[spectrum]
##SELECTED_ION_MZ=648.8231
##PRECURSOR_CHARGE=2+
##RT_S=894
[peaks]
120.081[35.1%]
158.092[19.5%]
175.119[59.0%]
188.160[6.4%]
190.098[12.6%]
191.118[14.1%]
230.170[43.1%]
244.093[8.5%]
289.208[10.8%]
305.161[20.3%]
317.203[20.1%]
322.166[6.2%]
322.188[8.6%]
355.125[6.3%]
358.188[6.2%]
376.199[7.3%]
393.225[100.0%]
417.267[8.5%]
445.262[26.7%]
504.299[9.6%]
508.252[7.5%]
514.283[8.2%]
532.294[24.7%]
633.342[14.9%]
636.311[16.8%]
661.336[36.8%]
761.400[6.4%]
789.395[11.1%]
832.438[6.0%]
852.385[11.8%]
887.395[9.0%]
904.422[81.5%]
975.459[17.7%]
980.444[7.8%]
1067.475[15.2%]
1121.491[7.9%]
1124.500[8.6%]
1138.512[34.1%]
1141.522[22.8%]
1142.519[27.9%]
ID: (tmt)-SQSEQDAFR
ID confidence: confident
Modified residues: a TMT 6/10/11-plex tag on the N-terminus | Monoisotopic mass: 1295.6309 Da | Precursor mass error: +0.6 ppm | Matched intensity: 78% | Bonds covered: 8 of 8 | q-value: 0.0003 | From protein: Homer protein homolog 1 (Homer1, Q9Z214) | Neutral mass: 1295.632 Da | Order taken from the database: none
Assigned peaks: 120.081 imm F | 158.092 y1-17 | 175.119 y1 | 230.170 whole tag | 244.093 internal QD | 289.208 a1 | 305.161 y2-17 | 317.203 b1 | 322.188 y2 | 376.199 y3-17 | 393.225 y3 | 417.267 a2 | 445.262 b2 | 504.299 a3 | 508.252 y4 | 514.283 b3-18 | 532.294 b3 | 633.342 a4 | 636.311 y5 | 661.336 b4 | 761.400 a5 | 789.395 b5 | 852.385 y7 | 887.395 b6-17 | 904.422 b6 | 975.459 b7 | 980.444 y8

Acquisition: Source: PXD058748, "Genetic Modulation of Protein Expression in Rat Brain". Sample: Rattus norvegicus. Sample details: material: whole brain. Digested with trypsin. Instrument used: Orbitrap Fusion. Fragmentation used: HCD.